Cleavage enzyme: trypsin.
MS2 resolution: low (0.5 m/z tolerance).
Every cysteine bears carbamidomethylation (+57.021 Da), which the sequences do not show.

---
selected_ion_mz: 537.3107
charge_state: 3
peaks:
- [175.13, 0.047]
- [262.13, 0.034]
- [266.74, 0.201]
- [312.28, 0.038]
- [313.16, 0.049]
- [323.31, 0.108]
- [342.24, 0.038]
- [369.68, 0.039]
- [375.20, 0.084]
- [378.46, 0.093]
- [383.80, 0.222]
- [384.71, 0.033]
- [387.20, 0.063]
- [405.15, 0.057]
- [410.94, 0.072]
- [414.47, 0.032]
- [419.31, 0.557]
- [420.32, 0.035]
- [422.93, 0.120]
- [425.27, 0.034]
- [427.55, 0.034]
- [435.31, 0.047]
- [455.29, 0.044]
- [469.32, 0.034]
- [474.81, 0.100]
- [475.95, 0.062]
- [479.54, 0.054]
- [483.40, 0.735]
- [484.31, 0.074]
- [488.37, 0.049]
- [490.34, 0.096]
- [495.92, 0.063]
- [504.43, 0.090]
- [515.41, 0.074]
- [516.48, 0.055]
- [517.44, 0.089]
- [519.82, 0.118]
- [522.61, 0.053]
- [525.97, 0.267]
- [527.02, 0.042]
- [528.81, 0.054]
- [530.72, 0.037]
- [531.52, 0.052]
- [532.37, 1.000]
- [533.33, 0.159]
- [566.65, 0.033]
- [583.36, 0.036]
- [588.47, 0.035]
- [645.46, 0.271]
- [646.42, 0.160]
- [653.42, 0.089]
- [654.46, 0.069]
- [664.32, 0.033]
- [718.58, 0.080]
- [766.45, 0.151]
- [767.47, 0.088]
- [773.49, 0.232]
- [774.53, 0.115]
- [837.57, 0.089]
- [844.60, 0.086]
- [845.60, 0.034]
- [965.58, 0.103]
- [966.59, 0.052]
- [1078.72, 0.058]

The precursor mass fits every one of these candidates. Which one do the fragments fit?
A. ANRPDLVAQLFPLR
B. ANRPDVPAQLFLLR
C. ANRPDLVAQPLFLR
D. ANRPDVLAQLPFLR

D, peptide ANRPDVLAQLPFLR. b and y ions matched to peaks: 19 for A, 9 for B, 19 for C and 23 for D.

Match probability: 0.99
Peak identities:
175.13	y1 +R
435.31	y3 +FL
532.37	y4 +P
266.74	y4(2+)
645.46	y5 +L
323.31	y5(2+)
773.49	y6 +Q
844.60	y7 +A
422.93	y7(2+)
479.54	y8(2+) +L
528.81	y9(2+) +V
342.24	b3 +ANR
653.42	b6 +PDV
766.45	b7 +L
383.80	b7(2+)
837.57	b8 +A
419.31	b8(2+)
965.58	b9 +Q
483.40	b9(2+)
1078.72	b10 +L
588.47	b11(2+) +P
718.58	b13(2+) +FL
515.41	y4-NH3
533.33	y4 iso1
767.47	b7 iso1
774.53	y6 iso1
845.60	y7 iso1
966.59	b9 iso1